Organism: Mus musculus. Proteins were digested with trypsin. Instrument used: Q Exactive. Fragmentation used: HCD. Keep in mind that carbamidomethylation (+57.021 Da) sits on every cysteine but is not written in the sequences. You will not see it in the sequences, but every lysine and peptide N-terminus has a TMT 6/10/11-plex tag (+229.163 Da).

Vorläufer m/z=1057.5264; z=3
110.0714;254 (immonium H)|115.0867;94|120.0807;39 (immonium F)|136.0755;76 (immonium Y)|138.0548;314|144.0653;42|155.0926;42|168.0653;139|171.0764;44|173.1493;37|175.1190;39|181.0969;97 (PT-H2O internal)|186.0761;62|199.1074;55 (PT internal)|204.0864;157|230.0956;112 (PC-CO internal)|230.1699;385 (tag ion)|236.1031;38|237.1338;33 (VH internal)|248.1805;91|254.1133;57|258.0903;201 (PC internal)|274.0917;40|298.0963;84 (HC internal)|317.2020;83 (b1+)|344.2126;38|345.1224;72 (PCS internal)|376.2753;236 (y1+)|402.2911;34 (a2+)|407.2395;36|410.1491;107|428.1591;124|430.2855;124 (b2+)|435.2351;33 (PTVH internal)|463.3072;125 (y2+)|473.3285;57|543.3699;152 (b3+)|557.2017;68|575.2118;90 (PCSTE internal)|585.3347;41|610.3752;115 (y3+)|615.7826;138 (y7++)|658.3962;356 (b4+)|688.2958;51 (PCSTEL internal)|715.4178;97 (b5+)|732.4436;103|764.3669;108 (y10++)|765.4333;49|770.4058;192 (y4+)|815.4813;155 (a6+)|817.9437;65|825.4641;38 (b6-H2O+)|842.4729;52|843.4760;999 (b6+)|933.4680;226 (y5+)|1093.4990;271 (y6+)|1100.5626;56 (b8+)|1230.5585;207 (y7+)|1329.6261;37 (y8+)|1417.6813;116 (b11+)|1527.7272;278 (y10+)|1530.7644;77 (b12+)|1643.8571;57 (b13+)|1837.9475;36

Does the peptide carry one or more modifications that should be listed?
No reportable modification.

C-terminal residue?
Lysine (K)

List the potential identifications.
SLLDGQPCSTELLPTVHCYCFSK (near certain)

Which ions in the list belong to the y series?
y1, y2, y3, y4, y5, y6, y7, y8 and y10.

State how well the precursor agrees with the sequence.
The error is -2.5 ppm, given a calculated m/z of 1057.5290.

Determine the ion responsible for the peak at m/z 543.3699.
Peak m/z 543.3699 -> b3+: the first 3 residues (SLL), charge 1+.